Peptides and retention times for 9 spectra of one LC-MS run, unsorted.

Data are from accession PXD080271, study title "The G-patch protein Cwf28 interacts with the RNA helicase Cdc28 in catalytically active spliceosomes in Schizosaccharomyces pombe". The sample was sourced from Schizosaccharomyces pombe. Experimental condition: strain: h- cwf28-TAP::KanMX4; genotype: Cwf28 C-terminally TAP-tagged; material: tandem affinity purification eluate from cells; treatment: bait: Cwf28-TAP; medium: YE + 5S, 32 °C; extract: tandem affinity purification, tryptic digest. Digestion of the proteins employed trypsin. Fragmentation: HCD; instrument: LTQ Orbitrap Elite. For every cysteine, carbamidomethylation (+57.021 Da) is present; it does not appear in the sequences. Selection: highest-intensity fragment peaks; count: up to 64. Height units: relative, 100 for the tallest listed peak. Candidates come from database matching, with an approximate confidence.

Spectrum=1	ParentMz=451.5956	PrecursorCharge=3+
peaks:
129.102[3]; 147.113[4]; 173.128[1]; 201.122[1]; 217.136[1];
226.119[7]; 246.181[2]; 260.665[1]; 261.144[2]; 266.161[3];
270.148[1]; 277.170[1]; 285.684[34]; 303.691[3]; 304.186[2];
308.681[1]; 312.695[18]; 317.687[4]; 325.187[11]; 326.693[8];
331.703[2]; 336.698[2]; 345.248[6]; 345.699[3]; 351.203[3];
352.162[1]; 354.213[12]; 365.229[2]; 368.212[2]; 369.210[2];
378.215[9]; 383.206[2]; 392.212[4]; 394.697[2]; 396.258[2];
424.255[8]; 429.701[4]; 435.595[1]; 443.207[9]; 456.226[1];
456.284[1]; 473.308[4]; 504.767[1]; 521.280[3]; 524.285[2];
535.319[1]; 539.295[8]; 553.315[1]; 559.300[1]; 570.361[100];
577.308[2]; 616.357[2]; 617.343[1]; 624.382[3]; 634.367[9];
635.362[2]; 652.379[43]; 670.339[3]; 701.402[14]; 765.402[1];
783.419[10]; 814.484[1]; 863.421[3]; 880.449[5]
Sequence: KHVSSLMPQVVK
Probability correct: 0.99
Next best: none
Assignments:
129.102: y1-H2O
147.113: y1
173.128: y3^2
201.122: int SL
226.119: int PQ
246.181: y2
261.144: b5-H2O^2
266.161: b2
270.148: b5^2
277.170: y5-NH3^2
285.684: y5^2
317.687: b6-H2O^2
325.187: int PQV
326.693: b6^2
345.248: y3
351.203: y6^2
365.229: b3
383.206: b7-H2O^2
392.212: b7^2
424.255: int PQVV
456.226: int MPQV
456.284: y4-NH3
473.308: y4
504.767: b9^2
521.280: b5-H2O
539.295: b5
570.361: y5
624.382: a6
634.367: b6-H2O
652.379: b6
701.402: y6
765.402: b7-H2O
783.419: b7
814.484: y7
RT (min): 38.2

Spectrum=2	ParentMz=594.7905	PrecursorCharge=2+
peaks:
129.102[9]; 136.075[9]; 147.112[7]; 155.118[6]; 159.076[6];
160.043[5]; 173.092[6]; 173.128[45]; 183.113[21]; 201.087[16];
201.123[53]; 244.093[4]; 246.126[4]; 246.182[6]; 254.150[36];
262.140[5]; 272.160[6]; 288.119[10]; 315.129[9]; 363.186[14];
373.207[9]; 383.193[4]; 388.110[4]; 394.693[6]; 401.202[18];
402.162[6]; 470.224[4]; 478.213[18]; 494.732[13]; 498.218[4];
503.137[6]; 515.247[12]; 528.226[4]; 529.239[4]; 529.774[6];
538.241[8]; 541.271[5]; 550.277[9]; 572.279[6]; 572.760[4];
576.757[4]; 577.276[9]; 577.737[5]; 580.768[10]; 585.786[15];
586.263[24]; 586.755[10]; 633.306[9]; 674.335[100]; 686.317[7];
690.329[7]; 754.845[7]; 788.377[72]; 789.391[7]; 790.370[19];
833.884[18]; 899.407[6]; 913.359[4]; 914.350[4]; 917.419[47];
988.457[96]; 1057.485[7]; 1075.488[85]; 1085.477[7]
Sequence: LSAENPVDTDK
Probability correct: 0.99
Next best: none
Assignments:
129.102: y1-H2O
147.112: y1
159.076: int SA
173.092: int AE-CO
173.128: a2
183.113: b2-H2O
201.087: int AE
201.123: b2
244.093: int EN
254.150: b3-H2O
262.140: y2
272.160: b3
288.119: int SAE
315.129: int AEN
363.186: y3
373.207: a4
383.193: b4-H2O
394.693: y7^2
401.202: b4
402.162: int SAEN
478.213: y4
494.732: y9^2
498.218: b5-NH3
515.247: b5
528.226: int PVDTD
529.239: y10-H2O^2
577.276: y5
585.786: prec-H2O^2
674.335: y6
788.377: y7
899.407: y8-H2O
917.419: y8
988.457: y9
1057.485: y10-H2O
1075.488: y10
RT (min): 39.6

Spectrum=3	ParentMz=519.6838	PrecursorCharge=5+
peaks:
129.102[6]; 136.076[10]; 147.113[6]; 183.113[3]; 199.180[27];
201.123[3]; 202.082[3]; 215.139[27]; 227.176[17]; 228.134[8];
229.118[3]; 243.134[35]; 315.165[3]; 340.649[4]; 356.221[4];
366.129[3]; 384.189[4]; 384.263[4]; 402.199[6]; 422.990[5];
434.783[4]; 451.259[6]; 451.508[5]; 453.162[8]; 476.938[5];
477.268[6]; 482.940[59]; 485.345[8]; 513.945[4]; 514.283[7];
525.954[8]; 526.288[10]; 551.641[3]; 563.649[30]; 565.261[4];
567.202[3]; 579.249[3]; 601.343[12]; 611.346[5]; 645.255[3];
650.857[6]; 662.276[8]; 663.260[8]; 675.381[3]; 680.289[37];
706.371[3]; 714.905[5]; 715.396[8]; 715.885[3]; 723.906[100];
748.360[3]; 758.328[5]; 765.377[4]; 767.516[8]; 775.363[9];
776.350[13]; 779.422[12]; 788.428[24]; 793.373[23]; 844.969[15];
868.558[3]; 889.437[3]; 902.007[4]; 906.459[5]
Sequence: LNSSYDLLIEPQSHETPGKPLKK
Probability correct: 0.99
Next best: none
Assignments:
129.102: y1-H2O
136.076: imm Y
147.113: y1
199.180: int LL-CO
201.123: int DL-CO
202.082: int NS
215.139: int IE-CO
227.176: int LL
228.134: b2
229.118: int DL
243.134: int IE
315.165: b3
356.221: int LIE
366.129: int SYD
384.189: b4-H2O
384.263: y7^2
402.199: b4
434.783: y8^2
453.162: int SSYD
482.940: y13^3
485.345: y4
525.954: y14^3
526.288: y14^3 M+1
563.649: y15^3
565.261: b5
579.249: int PQSHE
601.343: y16^3
611.346: y11^2
662.276: b6-H2O
663.260: b6-NH3
675.381: y12^2
680.289: b6
714.905: y13-H2O^2
715.396: y13-NH3^2
723.906: y13^2
765.377: a7
767.516: y7
775.363: b7-H2O
776.350: b7-NH3
779.422: y14-H2O^2
788.428: y14^2
793.373: b7
844.969: y15^2
868.558: y8
889.437: b8-NH3
906.459: b8
RT (min): 44.6

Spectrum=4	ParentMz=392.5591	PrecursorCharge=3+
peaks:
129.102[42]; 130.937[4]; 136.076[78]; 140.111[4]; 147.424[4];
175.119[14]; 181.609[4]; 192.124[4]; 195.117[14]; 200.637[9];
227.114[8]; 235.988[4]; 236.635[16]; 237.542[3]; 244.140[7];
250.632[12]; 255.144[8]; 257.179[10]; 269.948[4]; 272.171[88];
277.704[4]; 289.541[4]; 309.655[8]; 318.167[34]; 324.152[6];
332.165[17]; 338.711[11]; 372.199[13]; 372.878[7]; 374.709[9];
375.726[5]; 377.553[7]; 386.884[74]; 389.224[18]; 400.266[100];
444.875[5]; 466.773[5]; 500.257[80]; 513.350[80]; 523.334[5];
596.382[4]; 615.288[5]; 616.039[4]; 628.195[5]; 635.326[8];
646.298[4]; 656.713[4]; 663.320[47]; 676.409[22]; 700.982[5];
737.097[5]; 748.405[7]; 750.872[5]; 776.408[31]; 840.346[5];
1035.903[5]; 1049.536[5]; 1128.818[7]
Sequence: SRQQYLKPR
Probability correct: 0.99
Next best: none
Assignments:
136.076: imm Y
175.119: y1
192.124: y3-NH3^2
200.637: y3^2
227.114: b2-NH3
244.140: b2
250.632: b4^2
255.144: y2-NH3
257.179: y4^2
272.171: y2
332.165: b5^2
338.711: y5^2
372.199: b3
386.884: prec-NH3^3
400.266: y3
466.773: y7^2
500.257: b4
513.350: y4
635.326: a5
646.298: b5-NH3
663.320: b5
676.409: y5
748.405: a6
776.408: b6
RT (min): 28.4

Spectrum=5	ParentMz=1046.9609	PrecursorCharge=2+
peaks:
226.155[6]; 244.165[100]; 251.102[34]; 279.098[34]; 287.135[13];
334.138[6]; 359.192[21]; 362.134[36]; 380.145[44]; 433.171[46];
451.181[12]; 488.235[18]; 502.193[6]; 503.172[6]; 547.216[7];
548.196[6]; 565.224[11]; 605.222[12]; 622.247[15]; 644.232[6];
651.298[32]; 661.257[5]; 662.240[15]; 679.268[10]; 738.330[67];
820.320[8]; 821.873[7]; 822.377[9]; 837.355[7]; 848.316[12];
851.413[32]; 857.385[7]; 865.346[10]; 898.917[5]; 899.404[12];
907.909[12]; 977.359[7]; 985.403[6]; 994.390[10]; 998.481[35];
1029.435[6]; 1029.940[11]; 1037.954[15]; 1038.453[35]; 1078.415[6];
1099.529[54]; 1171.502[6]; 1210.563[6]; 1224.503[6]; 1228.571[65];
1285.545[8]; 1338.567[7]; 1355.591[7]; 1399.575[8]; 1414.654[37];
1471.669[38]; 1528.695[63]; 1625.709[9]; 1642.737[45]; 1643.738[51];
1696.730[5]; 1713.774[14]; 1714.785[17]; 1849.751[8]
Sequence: DYTANGGWETFLSYEDPK
Probability correct: 0.99
Next best: none
Assignments:
226.155: y2-H2O
244.165: y2
251.102: a2
279.098: b2
287.135: int TAN
359.192: y3
362.134: b3-H2O
380.145: b3
433.171: b4-H2O
451.181: b4
488.235: y4
547.216: b5-H2O
548.196: b5-NH3
565.224: b5
605.222: b6-NH3
622.247: b6
651.298: y5
661.257: b7-H2O
662.240: b7-NH3
679.268: b7
738.330: y6
821.873: y14^2
822.377: y14^2 M+1
837.355: a8
848.316: b8-NH3
851.413: y7
857.385: y15^2
865.346: b8
898.917: y16-H2O^2
899.404: y16-NH3^2
907.909: y16^2
977.359: b9-NH3
994.390: b9
998.481: y8
1037.954: prec-H2O^2
1038.453: prec-NH3^2
1078.415: b10-NH3
1099.529: y9
1210.563: y10-H2O
1224.503: b11-H2O
1228.571: y10
1338.567: b12-NH3
1355.591: b12
1414.654: y11
1471.669: y12
1528.695: y13
1625.709: y14-NH3
1642.737: y14
1643.738: y14 M+1
1713.774: y15
1714.785: y15 M+1
1849.751: b16
RT (min): 69.9

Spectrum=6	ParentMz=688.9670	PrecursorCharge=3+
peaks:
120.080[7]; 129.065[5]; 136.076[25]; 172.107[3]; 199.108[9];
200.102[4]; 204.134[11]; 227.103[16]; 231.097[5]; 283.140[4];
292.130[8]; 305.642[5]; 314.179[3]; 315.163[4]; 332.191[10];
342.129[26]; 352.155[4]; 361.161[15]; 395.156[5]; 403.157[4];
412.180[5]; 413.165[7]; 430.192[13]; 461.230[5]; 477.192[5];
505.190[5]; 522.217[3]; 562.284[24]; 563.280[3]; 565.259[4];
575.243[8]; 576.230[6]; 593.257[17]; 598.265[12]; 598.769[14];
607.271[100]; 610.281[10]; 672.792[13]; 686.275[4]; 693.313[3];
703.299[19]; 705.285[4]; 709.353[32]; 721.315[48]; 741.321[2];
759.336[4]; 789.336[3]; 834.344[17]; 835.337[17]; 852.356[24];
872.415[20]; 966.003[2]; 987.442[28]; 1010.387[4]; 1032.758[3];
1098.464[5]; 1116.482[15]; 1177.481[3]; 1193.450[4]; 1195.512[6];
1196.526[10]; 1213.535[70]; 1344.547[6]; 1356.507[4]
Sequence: QATEYQMPEDYFTEQGK
Probability correct: 0.99
Next best: none
Assignments:
120.080: imm F
136.076: imm Y
172.107: a2
199.108: int PE-CO
200.102: b2
204.134: y2
227.103: int PE
231.097: int TE
283.140: b3-H2O
292.130: int YQ
315.163: y3-NH3
332.191: y3
342.129: int PED
412.180: b4-H2O
413.165: b4-NH3
430.192: b4
461.230: y4
505.190: int PEDY
522.217: int TEYQ
562.284: y5
565.259: a5
575.243: b5-H2O
576.230: b5-NH3
593.257: b5
598.265: y10-H2O^2
598.769: y10-H2O^2 M+1
607.271: y10^2
672.792: y11^2
703.299: b6-H2O
709.353: y6
721.315: b6
834.344: b7-H2O
835.337: b7-NH3
852.356: b7
872.415: y7
987.442: y8
1098.464: y9-H2O
1116.482: y9
1213.535: y10
RT (min): 56.5

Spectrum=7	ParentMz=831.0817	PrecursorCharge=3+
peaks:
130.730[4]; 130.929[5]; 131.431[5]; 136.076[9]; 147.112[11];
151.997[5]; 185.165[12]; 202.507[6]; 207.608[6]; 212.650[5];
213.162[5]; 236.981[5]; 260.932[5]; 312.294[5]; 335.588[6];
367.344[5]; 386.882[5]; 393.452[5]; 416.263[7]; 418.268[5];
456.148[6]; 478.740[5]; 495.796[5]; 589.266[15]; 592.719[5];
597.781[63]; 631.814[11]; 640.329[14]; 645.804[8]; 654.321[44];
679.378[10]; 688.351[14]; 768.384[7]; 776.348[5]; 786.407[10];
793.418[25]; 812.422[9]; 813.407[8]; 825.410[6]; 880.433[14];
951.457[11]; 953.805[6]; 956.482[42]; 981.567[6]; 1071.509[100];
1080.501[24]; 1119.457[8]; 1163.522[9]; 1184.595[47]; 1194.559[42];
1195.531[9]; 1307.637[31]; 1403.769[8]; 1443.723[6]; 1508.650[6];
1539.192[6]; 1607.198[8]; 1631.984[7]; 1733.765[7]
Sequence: LVCLHEQAENLLDYNNFASIK
Probability correct: 0.99
Next best: none
Assignments:
136.076: imm Y
147.112: y1
185.165: a2
213.162: b2
418.268: y4
478.740: y8^2
589.266: b10-NH3^2
597.781: b10^2
640.329: y11-H2O^2
645.804: b11-NH3^2
654.321: b11^2
679.378: y6
768.384: b13^2
793.418: y7
825.410: prec-NH3^3
880.433: b7
951.457: b8
956.482: y8
1071.509: y9
1080.501: b9
1184.595: y10
1194.559: b10
1307.637: b11
RT (min): 60.9

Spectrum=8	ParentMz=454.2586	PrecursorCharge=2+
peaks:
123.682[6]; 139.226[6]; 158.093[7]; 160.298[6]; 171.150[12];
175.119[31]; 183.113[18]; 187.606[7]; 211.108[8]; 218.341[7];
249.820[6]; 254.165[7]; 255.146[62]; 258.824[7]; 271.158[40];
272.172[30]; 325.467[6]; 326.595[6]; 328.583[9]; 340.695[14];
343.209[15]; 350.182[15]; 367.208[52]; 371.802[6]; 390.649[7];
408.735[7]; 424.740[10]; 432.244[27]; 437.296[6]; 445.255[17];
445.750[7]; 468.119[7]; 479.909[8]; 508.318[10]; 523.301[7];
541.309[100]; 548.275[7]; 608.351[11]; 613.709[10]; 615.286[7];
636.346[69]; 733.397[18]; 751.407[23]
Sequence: (pyro)-QVRPTAPR
Probability correct: 0.99
Next best: none
Assignments:
158.093: y1-NH3
175.119: y1
183.113: a2
211.108: b2
255.146: y2-NH3
271.158: y5^2
272.172: y2
340.695: y6-NH3^2
343.209: y3
350.182: b3-NH3
367.208: b3
445.255: prec-H2O^2
445.750: prec-NH3^2
523.301: y5-H2O
541.309: y5
608.351: a6
636.346: b6
733.397: b7
RT (min): 33.9

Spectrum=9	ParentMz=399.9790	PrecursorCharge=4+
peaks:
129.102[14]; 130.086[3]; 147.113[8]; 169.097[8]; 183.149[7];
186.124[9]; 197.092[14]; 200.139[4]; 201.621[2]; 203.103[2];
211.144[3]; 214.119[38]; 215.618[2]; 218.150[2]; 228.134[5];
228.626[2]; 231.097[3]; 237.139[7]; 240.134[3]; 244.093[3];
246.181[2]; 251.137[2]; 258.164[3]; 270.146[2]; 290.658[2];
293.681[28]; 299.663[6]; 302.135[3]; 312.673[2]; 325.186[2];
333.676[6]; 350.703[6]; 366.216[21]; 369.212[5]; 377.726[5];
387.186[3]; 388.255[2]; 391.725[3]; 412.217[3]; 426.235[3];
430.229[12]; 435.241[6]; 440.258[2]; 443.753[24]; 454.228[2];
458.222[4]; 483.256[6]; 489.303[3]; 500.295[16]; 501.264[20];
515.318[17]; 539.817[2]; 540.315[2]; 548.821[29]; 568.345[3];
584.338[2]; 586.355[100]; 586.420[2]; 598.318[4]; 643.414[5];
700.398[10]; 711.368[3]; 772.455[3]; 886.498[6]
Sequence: AKTEAPLNEKPATVK
Probability correct: 0.99
Next best: none
Assignments:
129.102: y1-H2O
130.086: y1-NH3
147.113: y1
169.097: int AP
183.149: int PL-CO
200.139: b2
203.103: int TE-CO
211.144: int PL
215.618: b4^2
228.134: int LN
231.097: int TE
244.093: int NE
246.181: y2
251.137: b5^2
258.164: y5^2
270.146: int PAT
290.658: b6-H2O^2
299.663: b6^2
302.135: int TEA
325.186: int PLN
366.216: y10^3
369.212: int PATV
377.726: y7-H2O^2
412.217: b4-H2O
426.235: int EKPA
430.229: b4
435.241: y8-NH3^2
443.753: y8^2
454.228: int PLNE
483.256: b5-H2O
500.295: y9^2
501.264: b5
515.318: y5
539.817: y10-H2O^2
540.315: y10-H2O^2 M+1
548.821: y10^2
584.338: y11^2
598.318: b6
643.414: y6
772.455: y7
886.498: y8
RT (min): 31.6